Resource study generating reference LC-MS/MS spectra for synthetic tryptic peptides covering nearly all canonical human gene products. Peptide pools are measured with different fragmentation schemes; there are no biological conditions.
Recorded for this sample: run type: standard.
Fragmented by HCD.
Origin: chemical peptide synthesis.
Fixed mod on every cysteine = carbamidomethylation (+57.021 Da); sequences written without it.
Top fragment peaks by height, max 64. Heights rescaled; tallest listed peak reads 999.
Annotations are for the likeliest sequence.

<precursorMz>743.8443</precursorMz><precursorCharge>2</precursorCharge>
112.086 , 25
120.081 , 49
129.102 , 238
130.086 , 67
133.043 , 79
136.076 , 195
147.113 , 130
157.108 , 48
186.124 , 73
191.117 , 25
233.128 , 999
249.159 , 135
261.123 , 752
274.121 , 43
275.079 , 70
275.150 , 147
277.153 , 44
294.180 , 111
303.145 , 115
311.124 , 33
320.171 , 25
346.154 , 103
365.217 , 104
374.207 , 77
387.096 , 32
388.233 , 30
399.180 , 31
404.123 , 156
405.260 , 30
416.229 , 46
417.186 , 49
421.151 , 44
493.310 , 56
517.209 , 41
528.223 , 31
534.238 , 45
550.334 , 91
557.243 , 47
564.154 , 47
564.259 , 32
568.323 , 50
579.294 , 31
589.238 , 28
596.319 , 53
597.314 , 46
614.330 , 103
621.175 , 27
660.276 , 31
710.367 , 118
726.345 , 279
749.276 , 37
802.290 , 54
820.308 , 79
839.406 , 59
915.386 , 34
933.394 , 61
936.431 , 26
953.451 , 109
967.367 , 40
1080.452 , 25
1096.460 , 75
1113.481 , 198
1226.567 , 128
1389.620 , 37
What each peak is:
120.081,imm. F
129.102,y1-H2O
130.086,y1-NH3
133.043,imm. C(cam)
136.076,imm. Y
147.113,y1
186.124,int GK
233.128,a2
261.123,b2
274.121,int IC
275.079,int CN
277.153,y2-NH3
294.180,y2
346.154,int CGK
365.217,y3
374.207,b3
404.123,int CNE
493.310,y4
517.209,int ICNE
534.238,b4
550.334,y5
557.243,y9²⁺
564.154,int CNEC
710.367,y6
839.406,y7
936.431,y8-NH3
953.451,y8
1096.460,y9-NH3
1113.481,y9
1226.567,y10
1389.620,y11
Call: PYICNECGKAFK
Chance of being right: 99%
Close rivals: none
Calculated mass: 1485.6745 Da; Precursor mass error: -0.3 ppm; Cleavages seen: 11 of 11; Observed mass: 1485.674 Da